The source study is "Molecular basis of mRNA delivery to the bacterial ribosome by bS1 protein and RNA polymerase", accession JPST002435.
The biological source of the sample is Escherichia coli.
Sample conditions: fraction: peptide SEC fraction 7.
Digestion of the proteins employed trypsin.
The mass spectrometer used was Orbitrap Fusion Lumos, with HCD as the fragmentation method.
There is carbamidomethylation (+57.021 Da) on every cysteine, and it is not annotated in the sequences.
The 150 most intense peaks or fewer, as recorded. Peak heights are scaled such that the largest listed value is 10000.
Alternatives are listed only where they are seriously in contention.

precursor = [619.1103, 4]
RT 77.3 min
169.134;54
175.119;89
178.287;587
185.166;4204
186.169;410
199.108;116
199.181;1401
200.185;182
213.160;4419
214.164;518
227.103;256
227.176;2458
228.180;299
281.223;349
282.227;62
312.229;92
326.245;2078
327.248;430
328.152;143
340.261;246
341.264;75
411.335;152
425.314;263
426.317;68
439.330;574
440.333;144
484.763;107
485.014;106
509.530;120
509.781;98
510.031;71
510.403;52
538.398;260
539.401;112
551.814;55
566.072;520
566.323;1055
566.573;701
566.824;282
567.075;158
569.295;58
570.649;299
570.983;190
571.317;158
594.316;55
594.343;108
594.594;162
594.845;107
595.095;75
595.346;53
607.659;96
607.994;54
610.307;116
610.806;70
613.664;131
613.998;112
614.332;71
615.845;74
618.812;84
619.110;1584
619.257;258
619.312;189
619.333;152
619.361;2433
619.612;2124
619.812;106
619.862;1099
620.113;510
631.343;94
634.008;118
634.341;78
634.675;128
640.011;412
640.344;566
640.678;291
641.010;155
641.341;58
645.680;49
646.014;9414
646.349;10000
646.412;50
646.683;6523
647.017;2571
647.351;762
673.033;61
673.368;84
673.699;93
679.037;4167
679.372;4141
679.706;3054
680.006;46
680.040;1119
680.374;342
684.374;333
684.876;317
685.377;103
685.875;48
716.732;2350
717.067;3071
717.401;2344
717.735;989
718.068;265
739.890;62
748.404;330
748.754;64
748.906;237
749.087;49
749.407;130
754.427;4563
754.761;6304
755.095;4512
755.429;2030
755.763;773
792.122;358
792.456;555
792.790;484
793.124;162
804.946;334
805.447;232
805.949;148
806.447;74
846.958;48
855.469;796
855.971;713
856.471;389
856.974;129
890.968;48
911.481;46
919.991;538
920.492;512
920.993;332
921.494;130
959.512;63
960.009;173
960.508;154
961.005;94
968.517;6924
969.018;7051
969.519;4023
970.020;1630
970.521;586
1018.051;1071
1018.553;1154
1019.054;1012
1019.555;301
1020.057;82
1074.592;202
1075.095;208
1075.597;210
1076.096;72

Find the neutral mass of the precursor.
Neutral mass = 4 × (m/z − 1.00728) = 2472.412 Da.

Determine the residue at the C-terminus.
It is arginine (R).

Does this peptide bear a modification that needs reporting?
Nope.

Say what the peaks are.
ion	m/z
y1	175.12
a2	185.17
a2+i	186.17
int(PE-CO)	199.11
int(LI-CO)	199.18
int(LI-CO)+i	200.19
b2	213.16
b2+i	214.16
int(PE)	227.10
int(LI)	227.18
int(LI)+i	228.18
b3	326.25
b3+i	327.25
int(PET)	328.15
int(LII)	340.26
int(LII)+i	341.26
a4	411.34
b4	439.33
b4+i	440.33
a5	510.40
b5	538.40
b5+i	539.40
y8(2+)	551.81
y18(4+)	566.07
y18(4+)+i	566.32
y18(4+)+2i	566.57
y18(4+)+3i	566.82
int(PETLQ)	569.30
y13(3+)	570.65
y13(3+)+i	570.98
y13(3+)+2i	571.32
y19(4+)	594.34
y19(4+)+i	594.59
y19(4+)+2i	594.85
y19(4+)+3i	595.10
y14(3+)	613.66
y14(3+)+i	614.00
y14(3+)+2i	614.33
y9(2+)	615.85
prec(4+)	619.11
y15(3+)	646.01
y15(3+)+i	646.35
y15(3+)+2i	646.68
y15(3+)+3i	647.02
y16(3+)	679.04
y16(3+)+i	679.37
y16(3+)+2i	679.71
y16(3+)+3i	680.04
y10(2+)	684.37
y10(2+)+i	684.88
y10(2+)+2i	685.38
y10(2+)+3i	685.88
y17(3+)	716.73
y17(3+)+i	717.07
y17(3+)+2i	717.40
y17(3+)+3i	717.74
y11-NH3(2+)	739.89
y11(2+)	748.40
y11(2+)+i	748.91
y11(2+)+2i	749.41
y18(3+)	754.43
y18(3+)+i	754.76
y18(3+)+2i	755.10
y18(3+)+3i	755.43
y19(3+)	792.12
y19(3+)+i	792.46
y19(3+)+2i	792.79
y19(3+)+3i	793.12
y12(2+)	804.95
y12(2+)+i	805.45
y12(2+)+2i	805.95
y12(2+)+3i	806.45
y13-NH3(2+)	846.96
y13(2+)	855.47
y13(2+)+i	855.97
y13(2+)+2i	856.47
y13(2+)+3i	856.97
y14-NH3(2+)	911.48
y14(2+)	919.99
y14(2+)+i	920.49
y14(2+)+2i	920.99
y14(2+)+3i	921.49
y15-H2O(2+)	959.51
y15-NH3(2+)	960.01
y15-NH3(2+)+i	960.51
y15-NH3(2+)+2i	961.01
y15(2+)	968.52
y15(2+)+i	969.02
y15(2+)+2i	969.52
y15(2+)+3i	970.02
y16(2+)	1018.05
y16(2+)+i	1018.55
y16(2+)+2i	1019.05
y16(2+)+3i	1019.56
y17(2+)	1074.59
y17(2+)+i	1075.10
y17(2+)+2i	1075.60
y17(2+)+3i	1076.10

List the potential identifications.
VLIIVPETLQHQWLVEMLRR (very high, 99%)